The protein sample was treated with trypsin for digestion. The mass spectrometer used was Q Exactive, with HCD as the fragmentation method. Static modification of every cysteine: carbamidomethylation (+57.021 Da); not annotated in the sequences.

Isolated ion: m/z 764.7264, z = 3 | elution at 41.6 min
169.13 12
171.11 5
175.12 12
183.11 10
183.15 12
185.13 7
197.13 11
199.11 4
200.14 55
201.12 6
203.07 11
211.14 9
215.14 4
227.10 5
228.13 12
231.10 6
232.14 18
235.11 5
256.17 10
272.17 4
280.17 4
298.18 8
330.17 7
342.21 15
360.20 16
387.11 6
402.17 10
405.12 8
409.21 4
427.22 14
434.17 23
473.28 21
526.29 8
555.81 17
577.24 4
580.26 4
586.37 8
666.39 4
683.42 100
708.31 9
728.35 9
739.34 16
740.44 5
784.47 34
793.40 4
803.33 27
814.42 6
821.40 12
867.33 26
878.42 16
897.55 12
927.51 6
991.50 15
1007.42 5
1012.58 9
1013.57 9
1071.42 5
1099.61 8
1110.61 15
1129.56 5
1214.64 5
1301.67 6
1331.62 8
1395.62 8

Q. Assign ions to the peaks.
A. 683.42 = y6; 784.47 = y7; 473.28 = y4; 360.20 = y3; 878.42 = b7; 342.21 = y6^2; 991.50 = b8; 427.22 = int(DLTP); 183.15 = int(PI-28); 175.12 = y1; 821.40 = b6; 897.55 = y8; 203.07 = int(SD); 197.13 = int(LT-18); 183.11 = int(LS-18); 708.31 = b5; 211.14 = int(PI); 1012.58 = y9; 1395.62 = b12; 1099.61 = y10; 1331.62 = b12-64; 586.37 = y5; 405.12 = int(SDSD); 330.17 = int(DLT); 201.12 = int(LS); 814.42 = b7-64; 927.51 = b8-64; 1301.67 = y12; 1214.64 = y11; 171.11 = int(LG); 1129.56 = b10-64; 666.39 = y6-17; 215.14 = int(LT); 199.11 = int(TP); 793.40 = a6; 580.26 = b4

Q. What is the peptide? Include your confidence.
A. FRM[Oxidation]EQLGLSDSDLTPILGQR
Reliability: secure

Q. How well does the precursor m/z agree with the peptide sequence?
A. Using the theoretical m/z of 764.7266, one obtains an error of -0.3 ppm.

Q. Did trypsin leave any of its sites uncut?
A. Yes; the enzyme missed 1, after R2.

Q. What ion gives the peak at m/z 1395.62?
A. It is b12 at m/z 1395.62: the first 12 residues (FRMEQLGLSDSD), charge 1+.

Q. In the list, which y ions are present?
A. y1, y3, y4, y5, y6, y7, y8, y9, y10, y11 and y12.